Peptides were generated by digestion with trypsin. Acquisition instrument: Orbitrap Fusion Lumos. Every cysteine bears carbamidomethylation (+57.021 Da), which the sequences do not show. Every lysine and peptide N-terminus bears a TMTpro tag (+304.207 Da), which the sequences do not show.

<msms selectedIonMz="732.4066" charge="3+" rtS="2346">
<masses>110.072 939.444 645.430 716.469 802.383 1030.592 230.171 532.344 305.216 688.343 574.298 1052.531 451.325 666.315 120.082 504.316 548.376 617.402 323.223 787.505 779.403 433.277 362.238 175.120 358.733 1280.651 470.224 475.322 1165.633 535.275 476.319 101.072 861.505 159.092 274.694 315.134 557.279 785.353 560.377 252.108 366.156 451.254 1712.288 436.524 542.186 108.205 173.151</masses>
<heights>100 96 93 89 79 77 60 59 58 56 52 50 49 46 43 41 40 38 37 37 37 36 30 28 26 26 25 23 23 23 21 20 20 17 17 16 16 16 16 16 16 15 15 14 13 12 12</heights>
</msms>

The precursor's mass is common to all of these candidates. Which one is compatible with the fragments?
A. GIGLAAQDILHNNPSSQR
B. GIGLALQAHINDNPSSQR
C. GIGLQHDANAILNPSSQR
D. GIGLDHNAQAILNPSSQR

Which one? A, GIGLAAQDILHNNPSSQR. Ion matches (b and y): 15 for A, 8 for B, 7 for C and 7 for D.

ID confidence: confident
Peaks accounted for: 110.07 is H immonium | 939.44 is y8 | 645.43 is b4 | 716.47 is b5 | 802.38 is y7 | 1030.59 is b8 | 532.34 is b3 | 305.22 is intact tag | 688.34 is y6 | 574.30 is y5 | 1052.53 is y9 | 787.51 is b6 | 362.24 is b1 | 175.12 is y1 | 1280.65 is y11 | 470.22 is y8++ | 475.32 is b2 | 101.07 is Q immonium | 315.13 is internal AQD | 785.35 is y7-NH3 | 366.16 is internal HNN